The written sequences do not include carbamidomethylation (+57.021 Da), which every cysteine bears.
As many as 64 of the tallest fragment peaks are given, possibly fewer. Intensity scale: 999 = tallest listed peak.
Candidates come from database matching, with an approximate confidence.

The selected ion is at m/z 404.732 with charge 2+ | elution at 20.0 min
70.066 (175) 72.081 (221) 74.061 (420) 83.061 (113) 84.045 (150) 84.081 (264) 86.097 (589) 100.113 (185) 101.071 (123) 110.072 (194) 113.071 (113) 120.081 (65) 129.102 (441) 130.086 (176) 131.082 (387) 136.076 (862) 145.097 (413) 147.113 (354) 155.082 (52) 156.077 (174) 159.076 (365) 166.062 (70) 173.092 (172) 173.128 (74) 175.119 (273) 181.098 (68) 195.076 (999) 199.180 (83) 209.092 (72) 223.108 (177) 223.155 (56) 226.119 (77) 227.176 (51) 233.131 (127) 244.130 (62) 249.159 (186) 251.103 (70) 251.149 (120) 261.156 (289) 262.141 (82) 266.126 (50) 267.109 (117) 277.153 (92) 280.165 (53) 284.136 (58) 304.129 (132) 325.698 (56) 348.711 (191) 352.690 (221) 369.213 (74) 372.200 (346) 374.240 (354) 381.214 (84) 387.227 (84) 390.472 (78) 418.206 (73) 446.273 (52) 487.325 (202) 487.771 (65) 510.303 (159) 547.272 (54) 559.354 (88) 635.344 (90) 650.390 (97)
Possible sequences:
1. ASYILNK [firm, 99%]
Mods: none | Elemental formula: C37H61N9O11 | Calculated monoisotopic mass: 807.4491 Da | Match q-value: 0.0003 | Source protein: N-acyl-aliphatic-L-amino acid amidohydrolase (PSYICH_LOCUS15695, A0A9P0DDZ4) | Location: 223-229 | Order not fixed by the main ion series: none
Fragment assignments:
m/z 147.113: y1+ +K
m/z 261.156: y2+ +N
m/z 374.240: y3+ +L
m/z 487.325: y4+ +I
m/z 650.390: y5+ +Y
m/z 325.698: y5++
m/z 369.213: y6++ +S
m/z 159.076: b2+ +AS
m/z 129.102: y1-H2O+
m/z 130.086: y1-NH3+
m/z 244.130: y2-NH3+
m/z 304.129: b3-H2O+
m/z 131.082: a2+
m/z 84.081: imm(K-NH3)
m/z 86.097: imm(L/I)
m/z 136.076: imm(Y)

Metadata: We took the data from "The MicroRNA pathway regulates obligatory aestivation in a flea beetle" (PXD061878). The sample comes from Psylliodes chrysocephalus. Whole bodies of four females pooled, urea/thiourea extraction, chloroform/methanol precipitation, trypsin digestion in RapiGest, C18 StageTip cleanup; nano-LC reversed phase on Q Exactive HF, data-dependent top-10 HCD, label-free quantification in MaxQuant. Conditions of this sample: material: whole body, adult females (pool of 4). Digestion of the proteins employed trypsin. The data were collected using HCD fragmentation.